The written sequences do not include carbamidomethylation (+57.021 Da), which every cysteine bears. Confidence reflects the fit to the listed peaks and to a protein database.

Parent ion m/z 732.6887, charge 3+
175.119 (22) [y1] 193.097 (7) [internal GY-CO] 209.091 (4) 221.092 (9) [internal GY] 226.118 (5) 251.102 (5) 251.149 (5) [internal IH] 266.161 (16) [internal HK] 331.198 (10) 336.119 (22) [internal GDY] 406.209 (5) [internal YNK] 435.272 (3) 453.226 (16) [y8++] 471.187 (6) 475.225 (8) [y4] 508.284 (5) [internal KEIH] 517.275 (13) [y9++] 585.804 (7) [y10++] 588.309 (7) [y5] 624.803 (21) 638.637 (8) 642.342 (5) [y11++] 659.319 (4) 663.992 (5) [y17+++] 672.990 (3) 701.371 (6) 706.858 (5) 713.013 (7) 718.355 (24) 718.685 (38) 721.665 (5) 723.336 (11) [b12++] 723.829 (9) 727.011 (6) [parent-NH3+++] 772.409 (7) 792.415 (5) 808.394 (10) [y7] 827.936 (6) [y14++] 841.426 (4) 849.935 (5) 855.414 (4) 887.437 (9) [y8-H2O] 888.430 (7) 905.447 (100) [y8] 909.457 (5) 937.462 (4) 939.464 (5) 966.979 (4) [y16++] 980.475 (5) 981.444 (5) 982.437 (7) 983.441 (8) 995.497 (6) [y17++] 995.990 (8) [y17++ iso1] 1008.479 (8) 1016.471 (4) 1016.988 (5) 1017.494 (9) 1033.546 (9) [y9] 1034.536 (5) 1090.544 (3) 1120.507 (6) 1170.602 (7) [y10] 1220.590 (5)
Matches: {"[Carbamyl]-YGDYNKEIHKPGYLANDR": 0.98}
Modifications: carbamylation on the N-terminus; Calculated mass: 2195.0396 Da; Precursor mass error: +2.1 ppm; Intensity explained: 54%; Protein match: Radixin (RDX, P35241); Organism: Homo sapiens; Precursor neutral mass: 2195.044 Da; Order not shown by the fragments: D3-Y4, N5-E7, A15-D17

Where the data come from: The sample was prepared from Homo sapiens. Experimental condition: strain: LoVo. Protein cleavage by trypsin. MS2 fragmentation method: HCD.